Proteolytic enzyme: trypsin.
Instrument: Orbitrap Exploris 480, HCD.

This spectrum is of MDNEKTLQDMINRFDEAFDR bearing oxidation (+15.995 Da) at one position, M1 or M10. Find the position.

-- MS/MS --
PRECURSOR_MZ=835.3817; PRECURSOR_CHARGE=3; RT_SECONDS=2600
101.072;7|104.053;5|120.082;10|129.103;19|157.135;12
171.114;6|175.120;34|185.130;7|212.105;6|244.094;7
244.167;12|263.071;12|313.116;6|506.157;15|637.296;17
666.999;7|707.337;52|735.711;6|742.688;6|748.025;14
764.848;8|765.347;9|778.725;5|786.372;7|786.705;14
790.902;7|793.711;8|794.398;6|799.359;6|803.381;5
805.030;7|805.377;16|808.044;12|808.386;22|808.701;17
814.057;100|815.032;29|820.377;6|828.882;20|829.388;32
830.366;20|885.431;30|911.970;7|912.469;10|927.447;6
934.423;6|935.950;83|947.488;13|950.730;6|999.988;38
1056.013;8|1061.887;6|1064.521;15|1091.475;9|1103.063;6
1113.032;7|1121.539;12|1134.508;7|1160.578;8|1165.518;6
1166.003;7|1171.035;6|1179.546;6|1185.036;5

M1 accounts for y11^2+ at 707.337, y15^2+ at 935.950 and y16^2+ at 999.988, which M10 cannot do. site: M1 | peptide: M[Oxidation]DNEKTLQDMINRFDEAFDR.

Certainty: confident, 99%
Peak assignments: y1 at 175.120; y5 at 637.296; y11^2+ at 707.337; y12^2+ at 764.848; y13^2+ at 828.882; y14^2+ at 885.431; y15^2+ at 935.950; y16^2+ at 999.988; y17^2+ at 1064.521; y18^2+ at 1121.539; y18^3+ at 748.025; y19^3+ at 786.372; b2 at 263.071; b4 at 506.157; b9 at 1091.475; b13^2+ at 803.381; b15^2+ at 934.423; b19^2+ at 1165.518; y13-NH3^2+ at 820.377; y15-NH3^2+ at 927.447; y17-NH3^2+ at 1056.013; y18-NH3^2+ at 1113.032; b3-CH4SO at 313.116; b7-H2O at 830.366; prec-H2O^3+ at 829.388; int(NE) at 244.094; imm Q at 101.072; imm M at 104.053; imm F at 120.082; y12^2+ 13C at 765.347; y19^3+ 13C at 786.705